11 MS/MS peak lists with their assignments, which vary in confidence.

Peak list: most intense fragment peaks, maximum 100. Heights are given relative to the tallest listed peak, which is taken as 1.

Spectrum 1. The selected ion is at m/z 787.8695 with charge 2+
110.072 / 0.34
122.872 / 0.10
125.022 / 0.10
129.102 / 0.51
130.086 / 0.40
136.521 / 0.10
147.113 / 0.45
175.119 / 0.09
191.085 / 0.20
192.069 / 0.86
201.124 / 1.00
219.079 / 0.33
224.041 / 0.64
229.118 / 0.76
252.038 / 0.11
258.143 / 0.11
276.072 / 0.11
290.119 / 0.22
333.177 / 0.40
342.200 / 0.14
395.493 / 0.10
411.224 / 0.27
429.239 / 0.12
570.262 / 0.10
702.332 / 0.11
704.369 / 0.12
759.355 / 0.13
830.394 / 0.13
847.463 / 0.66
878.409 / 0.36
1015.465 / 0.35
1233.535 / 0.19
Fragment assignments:
147.113 y1 +K
333.177 y3 +GE
704.369 y7
878.409 y8 +C[+71.0371]
1015.465 y9 +H
1233.535 y11 +SM
229.118 b2 +DI
342.200 b3 +L
429.239 b4 +S
129.102 y1-H2O
130.086 y1-NH3
258.143 y2-H2O
411.224 b4-H2O
201.124 a2
191.085 int SM-CO
219.079 int SM
110.072 H immonium
Call: DILSMHC[+71.0371]SANVGEK 90%
Protein match: Phosphoenolpyruvate carboxykinase (ATP) (pckA, P54418); Protein positions: 212-225

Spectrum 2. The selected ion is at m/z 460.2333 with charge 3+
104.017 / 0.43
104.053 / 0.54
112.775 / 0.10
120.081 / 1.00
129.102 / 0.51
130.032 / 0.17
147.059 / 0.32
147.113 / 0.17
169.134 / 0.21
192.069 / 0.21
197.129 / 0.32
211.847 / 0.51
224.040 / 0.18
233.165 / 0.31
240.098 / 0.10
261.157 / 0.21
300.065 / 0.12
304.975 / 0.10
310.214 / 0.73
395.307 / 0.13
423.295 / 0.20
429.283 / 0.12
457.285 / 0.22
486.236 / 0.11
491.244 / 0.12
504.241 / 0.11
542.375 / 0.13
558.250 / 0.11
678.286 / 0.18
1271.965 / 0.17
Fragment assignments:
147.113 y1 +K
261.157 y2 +N
504.241 y4 +EN
678.286 y5 +C[+71.0371]
310.214 b3 +LPV
423.295 b4 +I
129.102 y1-H2O
486.236 y4-H2O
169.134 int PV-CO
197.129 int PV
104.053 M immonium
120.081 F immonium
Call: LPVIFMC[+71.0371]ENNK 90%
Protein match: 2-oxoisovalerate dehydrogenase subunit alpha (bfmBAA, P37940); Protein positions: 174-184

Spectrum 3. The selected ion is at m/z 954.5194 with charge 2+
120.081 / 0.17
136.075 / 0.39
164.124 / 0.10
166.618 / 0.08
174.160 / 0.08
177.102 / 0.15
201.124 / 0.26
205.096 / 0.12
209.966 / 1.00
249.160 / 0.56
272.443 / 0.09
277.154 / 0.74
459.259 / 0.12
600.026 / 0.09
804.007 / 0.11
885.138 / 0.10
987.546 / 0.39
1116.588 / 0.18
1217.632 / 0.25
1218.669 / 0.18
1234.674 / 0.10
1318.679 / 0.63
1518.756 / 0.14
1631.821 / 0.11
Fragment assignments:
987.546 y9
1116.588 y10 +E
1217.632 y11 +T
1318.679 y12 +T
277.154 b2 +YI
459.259 b4-H2O
249.160 a2
201.124 int LS
136.075 Y immonium
Call: YILSLTTEGIDEILATR 90%
Calculated monoisotopic mass: 1907.0252 Da; Bond coverage: 5 of 16; Protein match: Regulatory protein MgsR (mgsR, P54503); Protein positions: 47-63

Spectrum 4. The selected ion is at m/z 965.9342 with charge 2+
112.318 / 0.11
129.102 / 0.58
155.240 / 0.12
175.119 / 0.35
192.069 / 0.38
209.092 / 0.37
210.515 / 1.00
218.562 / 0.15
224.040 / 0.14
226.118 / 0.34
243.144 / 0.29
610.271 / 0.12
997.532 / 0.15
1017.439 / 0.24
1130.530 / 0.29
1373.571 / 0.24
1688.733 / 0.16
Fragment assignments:
175.119 y1 +R
1017.439 y8
1130.530 y9 +I
1688.733 y14
243.144 b2 +NK
226.118 b2-NH3
Call: NKADENEIC[+71.0371]AYFTADR 90%
Protein match: Surfactin synthase subunit 2 (srfAB, Q04747); Protein positions: 893-908

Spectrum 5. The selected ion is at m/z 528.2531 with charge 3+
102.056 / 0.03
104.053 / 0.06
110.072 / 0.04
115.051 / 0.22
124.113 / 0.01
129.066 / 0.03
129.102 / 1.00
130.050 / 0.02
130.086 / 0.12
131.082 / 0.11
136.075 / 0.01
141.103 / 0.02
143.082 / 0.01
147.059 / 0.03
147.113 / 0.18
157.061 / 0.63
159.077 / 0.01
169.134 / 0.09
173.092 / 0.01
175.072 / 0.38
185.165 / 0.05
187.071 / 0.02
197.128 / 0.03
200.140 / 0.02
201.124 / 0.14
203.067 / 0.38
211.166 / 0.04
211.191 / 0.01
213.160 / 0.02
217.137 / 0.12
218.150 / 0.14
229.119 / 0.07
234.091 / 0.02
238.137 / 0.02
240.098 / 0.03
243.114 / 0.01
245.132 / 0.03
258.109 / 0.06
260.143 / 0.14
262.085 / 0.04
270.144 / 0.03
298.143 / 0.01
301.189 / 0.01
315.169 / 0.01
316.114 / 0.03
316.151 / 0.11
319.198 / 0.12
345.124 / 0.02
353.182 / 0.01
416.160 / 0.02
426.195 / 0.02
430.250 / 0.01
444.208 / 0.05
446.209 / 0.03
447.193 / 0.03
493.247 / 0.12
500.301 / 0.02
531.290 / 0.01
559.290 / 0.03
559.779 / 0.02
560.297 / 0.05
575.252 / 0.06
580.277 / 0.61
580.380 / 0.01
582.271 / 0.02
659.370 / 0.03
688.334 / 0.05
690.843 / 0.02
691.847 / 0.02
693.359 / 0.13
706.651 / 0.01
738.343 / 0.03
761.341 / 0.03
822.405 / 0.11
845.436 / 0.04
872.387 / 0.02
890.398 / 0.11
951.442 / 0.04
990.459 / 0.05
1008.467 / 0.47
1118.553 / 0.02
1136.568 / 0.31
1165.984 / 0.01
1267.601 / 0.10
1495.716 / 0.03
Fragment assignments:
147.113 y1 +K
218.150 y2 +A
319.198 y3 +T
493.247 y4 +C[+71.0371]
580.277 y5 +S
693.359 y6 +I
822.405 y7 +E
951.442 y8 +E
1008.467 y9 +G
1136.568 y10 +K
1267.601 y11 +M
690.843 y12(2+) +I
1495.716 y13 +D
203.067 b2 +SD
316.151 b3 +I
447.193 b4 +M
761.341 b7 +KGE
890.398 b8 +E
129.102 y1-H2O
130.086 y1-NH3
200.140 y2-H2O
201.124 y2-NH3
301.189 y3-H2O
990.459 y9-H2O
1118.553 y10-H2O
559.779 y10-H2O(2+)
298.143 b3-H2O
872.387 b8-H2O
175.072 a2
159.077 int GE-CO
173.092 int TA
187.071 int GE
217.137 int IM-CO
229.119 int DI
234.091 int SC[+71.0371]-CO
245.132 int IM
260.143 int MK
262.085 int SC[+71.0371]
315.169 int KGE
316.114 int GEE
430.250 int IMKG
444.208 int KGEE
446.209 int MKGE
102.056 E immonium
104.053 M immonium
Call: SDIMKGEEISC[+71.0371]TAK 90%
Protein match: tRNA-specific 2-thiouridylase MnmA (mnmA, O35020); Protein positions: 294-307

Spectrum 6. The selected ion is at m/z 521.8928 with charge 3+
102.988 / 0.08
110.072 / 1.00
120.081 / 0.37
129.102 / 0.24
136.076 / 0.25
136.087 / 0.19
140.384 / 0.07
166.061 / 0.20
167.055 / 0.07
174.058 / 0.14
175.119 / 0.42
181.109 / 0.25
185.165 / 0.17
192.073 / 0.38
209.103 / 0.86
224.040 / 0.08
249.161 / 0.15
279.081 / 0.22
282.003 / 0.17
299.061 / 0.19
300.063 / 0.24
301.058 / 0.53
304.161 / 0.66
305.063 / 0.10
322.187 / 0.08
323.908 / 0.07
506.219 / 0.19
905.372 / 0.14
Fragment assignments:
175.119 y1 +R
304.161 y2 +E
506.219 y4 +SD
905.372 y7 +DFH
209.103 b2 +AH
322.187 b3 +L
181.109 a2
110.072 H immonium
120.081 F immonium
136.076 Y immonium
Call: AHLYC[+71.0371]DFHSDER 90%
Protein match: NAD kinase 2 (nadK2, O34934); Protein positions: 79-90

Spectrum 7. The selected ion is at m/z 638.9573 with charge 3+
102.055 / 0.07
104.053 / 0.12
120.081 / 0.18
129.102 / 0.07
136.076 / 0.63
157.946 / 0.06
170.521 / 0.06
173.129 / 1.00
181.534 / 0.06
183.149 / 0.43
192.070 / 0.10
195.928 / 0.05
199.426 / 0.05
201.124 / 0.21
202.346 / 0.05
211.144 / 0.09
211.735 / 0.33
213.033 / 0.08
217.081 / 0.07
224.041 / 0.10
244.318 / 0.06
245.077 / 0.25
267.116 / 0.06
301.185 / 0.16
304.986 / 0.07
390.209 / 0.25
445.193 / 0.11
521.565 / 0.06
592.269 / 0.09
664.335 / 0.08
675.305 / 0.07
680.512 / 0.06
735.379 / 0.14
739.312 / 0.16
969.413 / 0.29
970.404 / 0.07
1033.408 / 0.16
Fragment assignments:
390.209 y4
592.269 y6 +SD
739.312 y7 +M(+15.99)
1033.408 y9 +YM
201.124 b2 +SL
445.193 b4 +DE
675.305 y7-CH4SO
969.413 y9-CH4SO
173.129 a2
183.149 int PI-CO
211.144 int PI
217.081 int DE-CO
245.077 int DE
102.055 E immonium
104.053 M immonium
136.076 Y immonium
Call: SLDELNPIYMM(+15.99)SDSGAR 90%
Calculated monoisotopic mass: 1913.8499 Da; Bond coverage: 6 of 16; Protein match: DNA-directed RNA polymerase subunit beta' (rpoC, P37871); Protein positions: 719-735

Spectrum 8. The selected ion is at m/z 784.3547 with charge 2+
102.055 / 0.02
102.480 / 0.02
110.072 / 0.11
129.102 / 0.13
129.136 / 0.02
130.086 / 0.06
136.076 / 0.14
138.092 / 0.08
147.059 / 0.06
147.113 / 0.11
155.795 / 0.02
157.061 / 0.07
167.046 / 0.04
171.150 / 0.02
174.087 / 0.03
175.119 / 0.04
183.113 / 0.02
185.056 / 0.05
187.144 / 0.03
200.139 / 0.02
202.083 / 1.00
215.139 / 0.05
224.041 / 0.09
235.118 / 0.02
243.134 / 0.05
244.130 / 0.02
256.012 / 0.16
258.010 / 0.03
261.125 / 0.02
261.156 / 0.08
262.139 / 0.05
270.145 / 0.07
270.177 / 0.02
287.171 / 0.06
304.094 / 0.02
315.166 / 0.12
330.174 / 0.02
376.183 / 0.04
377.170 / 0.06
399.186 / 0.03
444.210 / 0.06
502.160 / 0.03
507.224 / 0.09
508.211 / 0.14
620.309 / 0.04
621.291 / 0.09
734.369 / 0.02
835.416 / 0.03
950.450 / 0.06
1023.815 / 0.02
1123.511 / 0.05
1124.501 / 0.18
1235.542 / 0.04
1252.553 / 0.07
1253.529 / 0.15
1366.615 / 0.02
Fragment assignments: no ion series assigned
Call: unidentified

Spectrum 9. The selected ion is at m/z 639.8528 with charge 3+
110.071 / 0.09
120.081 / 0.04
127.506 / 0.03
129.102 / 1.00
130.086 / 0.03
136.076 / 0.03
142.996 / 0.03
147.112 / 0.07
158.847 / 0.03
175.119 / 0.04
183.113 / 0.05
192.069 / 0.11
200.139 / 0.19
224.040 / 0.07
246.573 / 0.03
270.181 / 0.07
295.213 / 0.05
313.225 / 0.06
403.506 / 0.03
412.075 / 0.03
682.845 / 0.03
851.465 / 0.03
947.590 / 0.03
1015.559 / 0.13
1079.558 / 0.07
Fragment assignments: no ion series assigned
Call: unidentified

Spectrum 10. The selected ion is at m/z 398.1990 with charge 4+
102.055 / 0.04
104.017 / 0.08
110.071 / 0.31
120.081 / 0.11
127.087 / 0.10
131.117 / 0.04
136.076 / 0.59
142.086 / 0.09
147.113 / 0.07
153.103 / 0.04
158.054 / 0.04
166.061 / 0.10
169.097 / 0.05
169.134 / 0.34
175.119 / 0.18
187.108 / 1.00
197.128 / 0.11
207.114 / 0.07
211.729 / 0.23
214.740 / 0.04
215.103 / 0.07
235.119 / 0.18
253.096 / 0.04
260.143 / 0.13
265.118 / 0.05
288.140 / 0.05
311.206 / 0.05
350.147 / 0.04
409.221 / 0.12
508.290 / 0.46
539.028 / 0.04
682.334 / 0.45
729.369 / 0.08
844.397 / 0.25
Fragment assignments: no ion series assigned
Call: not identified

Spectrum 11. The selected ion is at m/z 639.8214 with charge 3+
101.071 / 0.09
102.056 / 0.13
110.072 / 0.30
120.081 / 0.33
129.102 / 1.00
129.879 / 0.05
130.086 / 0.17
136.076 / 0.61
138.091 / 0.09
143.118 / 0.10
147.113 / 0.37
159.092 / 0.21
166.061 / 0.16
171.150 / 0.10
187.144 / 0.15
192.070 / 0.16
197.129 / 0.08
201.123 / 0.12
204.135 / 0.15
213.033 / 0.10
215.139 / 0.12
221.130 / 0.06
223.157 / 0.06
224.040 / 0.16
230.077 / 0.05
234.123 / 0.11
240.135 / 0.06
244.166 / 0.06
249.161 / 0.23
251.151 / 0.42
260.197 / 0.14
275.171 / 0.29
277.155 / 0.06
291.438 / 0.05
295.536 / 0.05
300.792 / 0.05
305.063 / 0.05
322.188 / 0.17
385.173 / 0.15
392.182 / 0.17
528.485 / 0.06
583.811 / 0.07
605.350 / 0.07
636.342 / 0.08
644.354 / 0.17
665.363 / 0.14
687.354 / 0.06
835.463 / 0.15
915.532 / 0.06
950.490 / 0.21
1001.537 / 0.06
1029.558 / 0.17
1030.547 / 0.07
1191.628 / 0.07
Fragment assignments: no ion series assigned
Call: no reliable match

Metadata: The specimen is from Bacillus subtilis subsp. subtilis str. 168. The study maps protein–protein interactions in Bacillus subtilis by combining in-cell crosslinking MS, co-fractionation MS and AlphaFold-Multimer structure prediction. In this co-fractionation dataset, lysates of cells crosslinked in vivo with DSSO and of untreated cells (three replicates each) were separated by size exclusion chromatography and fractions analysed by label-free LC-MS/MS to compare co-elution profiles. Protease for the digest: trypsin. The measurements were made on Q Exactive.